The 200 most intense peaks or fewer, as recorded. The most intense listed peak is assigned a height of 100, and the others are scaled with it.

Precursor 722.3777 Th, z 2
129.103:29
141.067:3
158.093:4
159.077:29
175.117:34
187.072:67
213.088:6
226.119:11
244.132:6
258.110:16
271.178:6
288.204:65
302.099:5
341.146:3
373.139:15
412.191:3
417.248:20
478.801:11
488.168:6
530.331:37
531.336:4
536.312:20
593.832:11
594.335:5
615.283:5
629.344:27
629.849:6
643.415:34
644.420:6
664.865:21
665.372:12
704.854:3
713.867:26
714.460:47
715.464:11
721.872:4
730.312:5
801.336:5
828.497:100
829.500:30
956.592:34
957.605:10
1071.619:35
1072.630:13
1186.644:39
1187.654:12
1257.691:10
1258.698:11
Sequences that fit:
#1 DAADDKNAILEIR [very high, 99%]
Modifications: none | Theoretical neutral mass: 1442.7365 Da | Precursor mass error: +3.0 ppm | Cleavages seen: 12 of 12 | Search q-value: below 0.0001 | Order not shown by the fragments: none
Annotated peaks: 158.09 [y1-NH3], 159.08 [a2], 175.12 [y1], 187.07 [b2], 244.13 [int DK], 258.11 [b3], 271.18 [y2-NH3], 288.20 [y2], 302.10 [int ADD], 373.14 [b4], 417.25 [y3], 478.80 [y8 2+], 488.17 [b5], 530.33 [y4], 531.34 [y4 iso1], 536.31 [y9 2+], 593.83 [y10 2+], 594.34 [y10 2+ iso1], 629.34 [y11 2+], 629.85 [y11 2+ iso1], 643.42 [y5], 644.42 [y5 iso1], 664.87 [y12 2+], 665.37 [y12 2+ iso1], 713.87 [precursor-NH3 2+], 714.46 [y6], 715.46 [y6 iso1], 730.31 [b7], 801.34 [b8], 828.50 [y7], 829.50 [y7 iso1], 956.59 [y8], 1071.62 [y9], 1072.63 [y9 iso1], 1186.64 [y10], 1187.65 [y10 iso1], 1257.69 [y11], 1258.70 [y11 iso1]

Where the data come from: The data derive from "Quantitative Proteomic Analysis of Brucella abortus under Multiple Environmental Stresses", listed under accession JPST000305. Taxonomy: Brucella abortus. Recorded for this sample: strain: 104-M; material: cells. Digestion protease: trypsin. Acquisition was done on Q Exactive.